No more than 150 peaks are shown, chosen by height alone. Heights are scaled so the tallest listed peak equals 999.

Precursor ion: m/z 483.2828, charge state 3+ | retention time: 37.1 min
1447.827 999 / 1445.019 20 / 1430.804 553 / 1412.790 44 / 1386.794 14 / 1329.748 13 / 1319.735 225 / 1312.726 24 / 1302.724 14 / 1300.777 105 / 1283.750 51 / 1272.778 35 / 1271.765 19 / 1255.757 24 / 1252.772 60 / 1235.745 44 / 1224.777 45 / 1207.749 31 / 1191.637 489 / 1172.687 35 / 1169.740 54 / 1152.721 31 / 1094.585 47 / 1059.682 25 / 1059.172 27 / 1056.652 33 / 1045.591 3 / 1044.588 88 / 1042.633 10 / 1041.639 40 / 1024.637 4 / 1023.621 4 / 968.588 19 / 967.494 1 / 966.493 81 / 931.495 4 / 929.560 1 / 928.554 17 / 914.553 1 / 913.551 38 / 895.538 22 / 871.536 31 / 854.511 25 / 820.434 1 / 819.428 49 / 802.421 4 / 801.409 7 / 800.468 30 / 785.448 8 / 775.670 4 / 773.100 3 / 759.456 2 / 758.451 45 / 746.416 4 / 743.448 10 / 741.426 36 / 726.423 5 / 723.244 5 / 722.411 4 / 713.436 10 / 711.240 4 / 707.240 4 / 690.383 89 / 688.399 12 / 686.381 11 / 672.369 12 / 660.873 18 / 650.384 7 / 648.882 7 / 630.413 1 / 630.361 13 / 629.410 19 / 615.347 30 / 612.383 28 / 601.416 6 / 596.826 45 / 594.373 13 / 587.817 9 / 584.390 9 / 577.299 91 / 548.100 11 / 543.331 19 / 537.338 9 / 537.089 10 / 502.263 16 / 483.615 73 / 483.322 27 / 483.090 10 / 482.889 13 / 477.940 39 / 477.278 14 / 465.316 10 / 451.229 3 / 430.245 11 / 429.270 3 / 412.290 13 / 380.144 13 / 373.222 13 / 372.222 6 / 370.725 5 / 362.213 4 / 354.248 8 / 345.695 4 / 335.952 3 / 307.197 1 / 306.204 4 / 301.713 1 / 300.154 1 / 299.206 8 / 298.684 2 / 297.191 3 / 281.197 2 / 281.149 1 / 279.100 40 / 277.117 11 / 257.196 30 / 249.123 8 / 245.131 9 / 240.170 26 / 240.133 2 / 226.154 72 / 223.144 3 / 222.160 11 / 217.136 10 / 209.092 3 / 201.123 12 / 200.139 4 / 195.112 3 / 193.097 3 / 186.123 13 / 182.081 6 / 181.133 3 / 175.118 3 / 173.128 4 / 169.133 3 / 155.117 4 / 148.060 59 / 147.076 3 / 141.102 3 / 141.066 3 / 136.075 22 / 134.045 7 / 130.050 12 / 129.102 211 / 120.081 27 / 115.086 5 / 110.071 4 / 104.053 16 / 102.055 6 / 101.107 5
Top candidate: KKPKFELGKLME
Match confidence: very strong, 99%
Alternatives: -
Modifications: none; Molecular formula: C67H114N16O17S; Species: Bos taurus; Precursor neutral mass: 1446.827 Da
Fragment matches: precursor+ (1447.83), y10+ (1191.64), y11+ (1319.74), b2++ (129.10), b11+ (1300.78), y5+ (577.30), y6+ (690.38), y8+ (966.49), internal KP (226.15), y1+ (148.06), b10+ (1169.74), b11-NH3+ (1283.75), y7+ (819.43), y9+ (1094.59), b6+ (758.45), y2+ (279.10), b6-NH3+ (741.43), a11+ (1272.78), b9+ (1056.65), b7+ (871.54), b2+ (257.20), internal PKFEL (615.35), b5-NH3+ (612.38), imm(F) (120.08), b2-NH3+ (240.17), b7-NH3+ (854.51), b5+ (629.41), b8+ (928.55), y4-H2O+ (502.26), imm(M) (104.05), precursor-H2O+++ (477.28), internal GK (186.12), internal LGKL (412.29), internal PKF (373.22), y1-H2O+ (130.05), y6-H2O+ (672.37), internal FE (277.12), internal GKLM (430.25), b4-NH3+ (465.32), internal LM-CO (217.14), internal LM (245.13), internal LGK (299.21), internal FE-CO (249.12), b3+ (354.25), y7-H2O+ (801.41), a5+ (601.42), imm(E) (102.06), a1+ (101.11), b6-H2O++ (370.73), y6++ (345.70), b5-H2O++ (306.20), b6+ isotope (759.46), b5+ isotope (630.41), internal ELG (300.15), y8+ isotope (967.49), y7+ isotope (820.43), b8+ isotope (929.56)

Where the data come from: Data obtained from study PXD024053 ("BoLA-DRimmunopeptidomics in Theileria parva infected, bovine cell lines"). The sample is from Bos taurus. Cell lysis, BoLA-I depletion then BoLA-DR immunoaffinity capture (ILA-21), acid elution, RP-HPLC fractionation with odd/even pooling; nanoLC-MS/MS on PepMap C18, HCD top20 on Orbitrap Fusion Lumos or Q Exactive HF-X. These peptides were analyzed without prior protease digestion.